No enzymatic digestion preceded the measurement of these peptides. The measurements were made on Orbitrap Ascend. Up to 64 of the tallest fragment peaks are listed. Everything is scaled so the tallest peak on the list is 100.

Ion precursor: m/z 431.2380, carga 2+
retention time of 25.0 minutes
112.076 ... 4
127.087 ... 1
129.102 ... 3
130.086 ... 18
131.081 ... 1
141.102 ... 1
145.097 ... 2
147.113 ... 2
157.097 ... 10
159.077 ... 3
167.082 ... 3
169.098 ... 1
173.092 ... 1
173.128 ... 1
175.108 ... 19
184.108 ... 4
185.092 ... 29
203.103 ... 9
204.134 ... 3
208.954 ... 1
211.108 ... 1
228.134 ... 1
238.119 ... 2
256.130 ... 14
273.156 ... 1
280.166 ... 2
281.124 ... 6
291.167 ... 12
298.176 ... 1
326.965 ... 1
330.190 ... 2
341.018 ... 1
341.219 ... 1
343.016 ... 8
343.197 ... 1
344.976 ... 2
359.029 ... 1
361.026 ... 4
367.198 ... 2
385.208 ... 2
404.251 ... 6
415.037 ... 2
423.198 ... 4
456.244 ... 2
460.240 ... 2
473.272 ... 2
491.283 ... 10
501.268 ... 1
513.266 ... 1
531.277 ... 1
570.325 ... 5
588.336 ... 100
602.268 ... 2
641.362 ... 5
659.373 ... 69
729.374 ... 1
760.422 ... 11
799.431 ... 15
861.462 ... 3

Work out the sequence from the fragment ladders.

The neutral mass of the precursor (m/z 431.2380, 2+) is 860.461 Da.

The y-ion series, read from the C-terminus, with a start of 19.018 (water plus a proton):
y1 147.113: +128.095 = K
y2 204.134: +57.021 = G
y3 291.167: +87.033 = S
y4 404.251: +113.084 = L/I
y5 491.283: +87.032 = S
y6 588.336: +97.053 = P
y7 659.373: +71.037 = A
y8 760.422: +101.049 = T
Whole peptide (MH+) minus the last y ion: 101.05 = T

The peptide comes out as TTAPSLSGK, calculated mass 860.460 Da. The ladders do not distinguish L from I.

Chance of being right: 99%
Ion assignments: y1-H2O+ (129.102), y1-NH3+ (130.086), int(AP-CO) (141.102), int(TA-CO) (145.097), y1+ (147.113), int(AP) (169.098), int(TA) (173.092), a2+ (175.108), b2-H2O+ (185.092), b2+ (203.103), y2+ (204.134), b3-H2O+ (256.130), y3-H2O+ (273.156), int(PSL-H2O) (280.166), y3+ (291.167), int(PSL) (298.176), y7++ (330.190), int(PSLS) (385.208), y4+ (404.251), y5-H2O+ (473.272), y5+ (491.283), y6-H2O+ (570.325), y6+ (588.336), y7-H2O+ (641.362), y7+ (659.373), y8+ (760.422)